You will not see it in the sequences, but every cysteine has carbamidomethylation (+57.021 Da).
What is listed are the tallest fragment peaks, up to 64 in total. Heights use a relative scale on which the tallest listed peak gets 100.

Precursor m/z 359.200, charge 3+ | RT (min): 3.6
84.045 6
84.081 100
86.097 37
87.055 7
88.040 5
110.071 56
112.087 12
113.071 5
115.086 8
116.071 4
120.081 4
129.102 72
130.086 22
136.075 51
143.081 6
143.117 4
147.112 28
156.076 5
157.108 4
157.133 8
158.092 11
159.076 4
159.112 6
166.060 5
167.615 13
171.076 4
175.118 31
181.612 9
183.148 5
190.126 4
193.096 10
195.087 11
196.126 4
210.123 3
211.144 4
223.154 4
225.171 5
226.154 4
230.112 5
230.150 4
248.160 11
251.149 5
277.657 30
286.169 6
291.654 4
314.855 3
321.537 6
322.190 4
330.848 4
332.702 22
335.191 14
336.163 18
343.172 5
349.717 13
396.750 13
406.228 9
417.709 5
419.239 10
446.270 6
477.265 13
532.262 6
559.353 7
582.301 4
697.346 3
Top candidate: KIHGYAASTK
Match confidence: 0.99
Calculated monoisotopic mass: 1074.5822 Da
Matched intensity: 58%
Bond coverage: 7 of 9
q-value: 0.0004
Source protein: C-methyltransferase (NITMOv2_3502, A0A0K2GGB2)
Taxon: Nitrospira moscoviensis
Observed mass: 1074.578 Da
Fragment assignments: K-17 immonium 84.081; L/I immonium 86.097; H immonium 110.071; y2-17^2 116.071; y1-18 129.102; y1-17 130.086; Y immonium 136.075; y1 147.112; b3-17^2 181.612; b3^2 190.126; b4-17^2 210.123; internal AAS 230.112; y2-18 230.150; y2 248.160; b5-17^2 291.654; y3 335.191; y4 406.228; y8^2 417.709; b4-17 419.239; y5 477.265; b5-17 582.301; y7 697.346

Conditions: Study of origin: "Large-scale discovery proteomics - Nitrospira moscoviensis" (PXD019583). The biological material was derived from Nitrospira moscoviensis. Experimental condition: run type: fraction series; strain: M-1; genome: NZ_CP011801.1; material: cells; medium: NOB mineral salts medium with nitrite; setting: membrane bioreactor, steady state; extract: soluble protein fraction, high pH reversed-phase fractionated; fraction: high pH fraction 3. The proteins underwent trypsin digestion. MS instrument: Q Exactive.